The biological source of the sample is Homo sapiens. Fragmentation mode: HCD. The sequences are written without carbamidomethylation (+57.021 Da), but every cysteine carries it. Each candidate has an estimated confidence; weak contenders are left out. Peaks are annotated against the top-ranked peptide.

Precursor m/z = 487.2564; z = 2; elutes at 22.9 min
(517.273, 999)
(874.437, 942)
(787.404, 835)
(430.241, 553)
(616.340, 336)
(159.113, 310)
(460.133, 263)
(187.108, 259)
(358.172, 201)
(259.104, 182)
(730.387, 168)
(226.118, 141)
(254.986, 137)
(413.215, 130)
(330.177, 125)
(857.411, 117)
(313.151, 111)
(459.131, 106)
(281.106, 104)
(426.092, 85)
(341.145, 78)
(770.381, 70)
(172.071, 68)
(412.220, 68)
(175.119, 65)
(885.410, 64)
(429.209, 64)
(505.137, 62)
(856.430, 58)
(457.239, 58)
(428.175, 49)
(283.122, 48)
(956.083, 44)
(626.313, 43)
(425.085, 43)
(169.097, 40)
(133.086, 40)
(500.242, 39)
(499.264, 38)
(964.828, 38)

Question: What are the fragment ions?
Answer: y1 +R (175.119); y4 +PGT (430.241); y5 +S (517.273); y6 +V (616.340); y7 +N (730.387); y8 +G (787.404); y9 +S (874.437); b2 +VS (187.108); b4 +GN (358.172); b5 +V (457.239); y4-NH3 (413.215); y5-H2O (499.264); y5-NH3 (500.242); y8-NH3 (770.381); y9-H2O (856.430); y9-NH3 (857.411); y9-NH3²⁺ (429.209); b2-H2O (169.097); b3-H2O (226.118); b4-NH3 (341.145); a2 (159.113); a4 (330.177); int(GN) (172.071); int(SGN) (259.104)

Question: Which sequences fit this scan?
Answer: VSGNVSPGTR
Confidence: 0.99